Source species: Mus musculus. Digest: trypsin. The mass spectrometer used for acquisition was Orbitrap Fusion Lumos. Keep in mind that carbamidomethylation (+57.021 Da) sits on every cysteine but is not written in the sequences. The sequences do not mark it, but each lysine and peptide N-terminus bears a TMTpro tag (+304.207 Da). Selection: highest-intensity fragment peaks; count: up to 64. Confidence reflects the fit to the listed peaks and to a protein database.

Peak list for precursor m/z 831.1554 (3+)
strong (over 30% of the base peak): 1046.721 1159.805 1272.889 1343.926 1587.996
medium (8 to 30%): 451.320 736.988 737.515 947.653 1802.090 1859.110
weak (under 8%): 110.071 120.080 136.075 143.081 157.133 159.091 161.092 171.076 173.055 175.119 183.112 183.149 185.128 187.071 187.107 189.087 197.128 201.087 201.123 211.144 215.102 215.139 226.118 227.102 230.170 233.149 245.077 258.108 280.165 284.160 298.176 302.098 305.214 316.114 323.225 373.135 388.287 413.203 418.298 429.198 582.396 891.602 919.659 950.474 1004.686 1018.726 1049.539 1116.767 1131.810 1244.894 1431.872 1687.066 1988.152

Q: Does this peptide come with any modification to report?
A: None.

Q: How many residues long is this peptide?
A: The peptide has 18 residues.

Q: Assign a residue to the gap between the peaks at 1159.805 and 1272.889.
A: The residue matching the gap of 113.084 is leucine or isoleucine (L/I), residue mass 113.084.

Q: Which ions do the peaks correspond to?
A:
- y2, 233.149
- b1, 737.515
- b3, 947.653
- b4, 1046.721
- b5, 1159.805
- b6, 1272.889
- b7, 1343.926
- b8++, 736.988
- b9, 1587.996
- b10, 1687.066
- b11, 1802.090
- b12, 1859.110
- b13, 1988.152
- y2-H2O, 215.139
- a3, 919.659
- a4, 1018.726
- a5, 1131.810
- a6, 1244.894
- IA-CO internal, 157.133
- ST-CO internal, 161.092
- ST-H2O internal, 171.076
- DG internal, 173.055
- LS-H2O internal, 183.112
- PL-CO internal, 183.149
- IA internal, 185.128
- GE internal, 187.071
- DV-CO internal, 187.107
- ST internal, 189.087
- AE internal, 201.087
- LS internal, 201.123
- PL internal, 211.144
- DV internal, 215.102
- ED internal, 245.077
- GEA internal, 258.108
- DGE internal, 302.098
- AED internal, 316.114
- DGEA internal, 373.135
- IAED internal, 429.198
- tag ion, 305.214

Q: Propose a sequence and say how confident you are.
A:
#1 KPLVIIAEDVDGEALSTL	0.99

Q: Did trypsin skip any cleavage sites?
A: None.

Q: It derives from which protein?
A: 60 kDa heat shock protein, mitochondrial (Hspd1, P63038), residues 269 to 286.